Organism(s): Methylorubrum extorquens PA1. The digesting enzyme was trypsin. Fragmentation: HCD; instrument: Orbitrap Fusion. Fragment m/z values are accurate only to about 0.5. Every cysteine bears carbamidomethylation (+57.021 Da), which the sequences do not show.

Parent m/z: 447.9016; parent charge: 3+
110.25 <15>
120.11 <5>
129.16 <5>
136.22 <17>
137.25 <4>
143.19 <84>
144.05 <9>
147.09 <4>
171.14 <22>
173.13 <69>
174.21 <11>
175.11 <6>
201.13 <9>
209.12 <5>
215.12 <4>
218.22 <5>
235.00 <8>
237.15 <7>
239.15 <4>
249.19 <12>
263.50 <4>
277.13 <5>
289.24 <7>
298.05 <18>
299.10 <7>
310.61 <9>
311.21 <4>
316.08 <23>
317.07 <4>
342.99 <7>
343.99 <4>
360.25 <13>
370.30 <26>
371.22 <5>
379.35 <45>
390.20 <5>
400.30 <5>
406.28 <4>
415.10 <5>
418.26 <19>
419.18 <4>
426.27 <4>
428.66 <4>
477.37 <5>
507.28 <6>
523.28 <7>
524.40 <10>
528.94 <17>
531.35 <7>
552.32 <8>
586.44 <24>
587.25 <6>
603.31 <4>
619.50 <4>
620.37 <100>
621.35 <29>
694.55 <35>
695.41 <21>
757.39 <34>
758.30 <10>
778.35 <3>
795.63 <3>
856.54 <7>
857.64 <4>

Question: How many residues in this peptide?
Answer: Length: 13 residues.

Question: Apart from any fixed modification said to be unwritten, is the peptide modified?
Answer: Modifications to report: none.

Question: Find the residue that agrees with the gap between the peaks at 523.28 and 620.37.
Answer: Gap of 97.09 observed, consistent with residue mass 97.05 for proline (P).

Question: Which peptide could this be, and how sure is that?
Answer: AVDSLVHPYAGGR (high)

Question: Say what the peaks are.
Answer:
ion	m/z
y6	620.37
a2	143.19
y7(2+)	379.35
y7	757.39
y6 M+1	621.35
y11(2+)	586.44
b2	171.14
imm. Y	136.22
y10(2+)	528.94
imm. H	110.25
y4	360.25
y7 M+1	758.30
y6(2+)	310.61
y3	289.24
y8	856.54
y5	523.28
y2-NH3	215.12
y8 M+1	857.64

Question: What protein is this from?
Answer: Adenine phosphoribosyltransferase (apt, A9W0A8), residues 42 to 54.

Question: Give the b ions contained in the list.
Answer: b2.

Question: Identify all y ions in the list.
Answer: y3, y4, y5, y6, y7, y8, y10 and y11.

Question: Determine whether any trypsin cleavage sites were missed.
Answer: Zero.